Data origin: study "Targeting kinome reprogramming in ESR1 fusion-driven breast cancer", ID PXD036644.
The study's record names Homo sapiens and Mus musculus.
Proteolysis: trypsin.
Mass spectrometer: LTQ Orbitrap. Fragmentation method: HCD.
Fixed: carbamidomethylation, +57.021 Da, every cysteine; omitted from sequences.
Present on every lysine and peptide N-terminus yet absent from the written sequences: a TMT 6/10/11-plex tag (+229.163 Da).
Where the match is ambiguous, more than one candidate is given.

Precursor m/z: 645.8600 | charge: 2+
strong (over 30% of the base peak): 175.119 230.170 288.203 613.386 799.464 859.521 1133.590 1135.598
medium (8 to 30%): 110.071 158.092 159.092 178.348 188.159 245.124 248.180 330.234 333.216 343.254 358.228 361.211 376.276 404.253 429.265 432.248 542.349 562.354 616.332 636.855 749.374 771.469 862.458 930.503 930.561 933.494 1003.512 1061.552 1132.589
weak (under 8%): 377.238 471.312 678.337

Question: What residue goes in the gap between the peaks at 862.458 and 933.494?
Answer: It works out to 71.036, which fits alanine (A) (residue mass 71.037).

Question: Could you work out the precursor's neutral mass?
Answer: 1289.705 Da, obtained as 2 × (m/z − 1.00728).

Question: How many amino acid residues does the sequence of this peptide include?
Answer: 9 residues in total.

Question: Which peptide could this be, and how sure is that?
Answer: QALAWMVSR
ID confidence: very high
Could also be: n/a

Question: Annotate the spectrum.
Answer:
* 175.119 = y1 +R
* 678.337 = y5
* 749.374 = y6 +A
* 862.458 = y7 +L
* 933.494 = y8 +A
* 358.228 = b1 +Q
* 429.265 = b2 +A
* 542.349 = b3 +L
* 613.386 = b4 +A
* 799.464 = b5 +W
* 930.503 = b6 +M
* 158.092 = y1-NH3
* 245.124 = y2-NH3
* 330.234 = a1
* 771.469 = a5
* 636.855 = precursor-H2O++
* 159.092 = immonium W
* 230.170 = tag ion

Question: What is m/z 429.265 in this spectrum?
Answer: The ion observed at m/z 429.265 is b2. It represents the first 2 residues (QA), charge 1+.